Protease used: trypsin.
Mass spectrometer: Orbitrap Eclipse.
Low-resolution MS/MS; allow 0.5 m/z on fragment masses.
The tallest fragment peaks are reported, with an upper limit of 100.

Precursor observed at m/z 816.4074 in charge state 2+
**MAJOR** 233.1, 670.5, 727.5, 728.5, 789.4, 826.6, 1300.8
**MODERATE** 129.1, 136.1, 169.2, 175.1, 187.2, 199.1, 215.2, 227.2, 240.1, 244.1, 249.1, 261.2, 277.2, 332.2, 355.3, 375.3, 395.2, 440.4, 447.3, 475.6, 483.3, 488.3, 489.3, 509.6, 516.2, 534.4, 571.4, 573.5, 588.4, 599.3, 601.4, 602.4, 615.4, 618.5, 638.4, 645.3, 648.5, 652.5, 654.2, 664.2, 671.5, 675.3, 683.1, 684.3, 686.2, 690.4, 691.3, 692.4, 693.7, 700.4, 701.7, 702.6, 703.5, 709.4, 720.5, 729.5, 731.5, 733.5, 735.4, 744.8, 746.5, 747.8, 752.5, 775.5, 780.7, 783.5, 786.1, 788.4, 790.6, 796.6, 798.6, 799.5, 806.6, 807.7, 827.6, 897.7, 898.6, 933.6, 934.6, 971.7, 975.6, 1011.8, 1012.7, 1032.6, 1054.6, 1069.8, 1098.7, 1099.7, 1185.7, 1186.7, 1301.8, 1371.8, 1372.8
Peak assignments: 175.1 (y1), 375.3 (y3), 573.5 (y5), 670.5 (y6), 727.5 (y7), 826.6 (y8), 897.7 (y9), 1011.8 (y10), 1098.7 (y11), 1185.7 (y12), 1300.8 (y13), 1371.8 (y14), 261.2 (b2), 332.2 (b3), 447.3 (b4), 534.4 (b5), 735.4 (b7), 806.6 (b8), 652.5 (y6-H2O), 516.2 (b5-H2O), 788.4 (b8-H2O), 789.4 (b8-NH3), 233.1 (a2), 807.7 (precursor-H2O(2+)), 671.5 (y6 13C), 728.5 (y7 13C), 790.6 (b8-NH3 13C), 827.6 (y8 13C), 898.6 (y9 13C), 1012.7 (y10 13C), 1099.7 (y11 13C), 1186.7 (y12 13C), 1301.8 (y13 13C), 1372.8 (y14 13C)
Match: M(+15.99)LADSSNAVGPPTTVR, 99%
PTMs: oxidation on M1
Elemental formula: C67H114N20O25S
Calculated mass: 1630.7985 Da
Backbone bonds with an ion: 12 of 15
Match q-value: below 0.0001
Order taken from the database: M1-L2, P12-T13, T14-V15